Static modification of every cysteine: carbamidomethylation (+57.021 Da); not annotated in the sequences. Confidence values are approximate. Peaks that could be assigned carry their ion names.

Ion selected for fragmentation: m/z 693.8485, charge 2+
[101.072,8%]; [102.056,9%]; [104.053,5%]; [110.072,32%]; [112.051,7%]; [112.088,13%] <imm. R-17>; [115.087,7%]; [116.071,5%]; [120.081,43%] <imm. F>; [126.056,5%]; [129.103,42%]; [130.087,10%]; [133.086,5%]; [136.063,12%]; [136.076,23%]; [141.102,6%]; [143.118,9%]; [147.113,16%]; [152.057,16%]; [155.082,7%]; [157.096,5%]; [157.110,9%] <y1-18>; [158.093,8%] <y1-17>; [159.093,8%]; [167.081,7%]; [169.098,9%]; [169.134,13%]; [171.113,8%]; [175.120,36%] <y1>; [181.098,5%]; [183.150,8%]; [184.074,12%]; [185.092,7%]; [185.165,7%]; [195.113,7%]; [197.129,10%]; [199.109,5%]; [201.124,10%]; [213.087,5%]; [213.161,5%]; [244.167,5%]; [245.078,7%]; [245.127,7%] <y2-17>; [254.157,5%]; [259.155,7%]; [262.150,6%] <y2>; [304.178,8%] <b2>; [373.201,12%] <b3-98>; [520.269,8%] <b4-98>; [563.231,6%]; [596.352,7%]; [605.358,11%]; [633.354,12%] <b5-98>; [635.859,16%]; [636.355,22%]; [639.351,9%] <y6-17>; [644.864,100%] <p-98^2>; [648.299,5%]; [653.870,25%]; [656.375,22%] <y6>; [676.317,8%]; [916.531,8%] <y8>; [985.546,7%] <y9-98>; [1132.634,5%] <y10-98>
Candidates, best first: {"RFS[Phospho]FIPPSLSR": "99%"}
Mods: phosphorylation on S3
Precursor mass error: -2.3 ppm
Protein's organism: Neurospora crassa
Stretches of unproven order: R1-F2, F4-I5, P6-L9

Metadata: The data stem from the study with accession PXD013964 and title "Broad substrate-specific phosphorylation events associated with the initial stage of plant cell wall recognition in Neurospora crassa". Material from Neurospora crassa was analysed. Recorded for this sample: strain: FGSC 2489; genotype: wild type; medium: Vogel's salts, pre-grown on 2% sucrose; treatment: cellobiose; dose: 0.5%; time: 2 minute; extract: IMAC phosphopeptide enrichment. Enzymatic digestion was performed using trypsin. The instrument used was Q Exactive.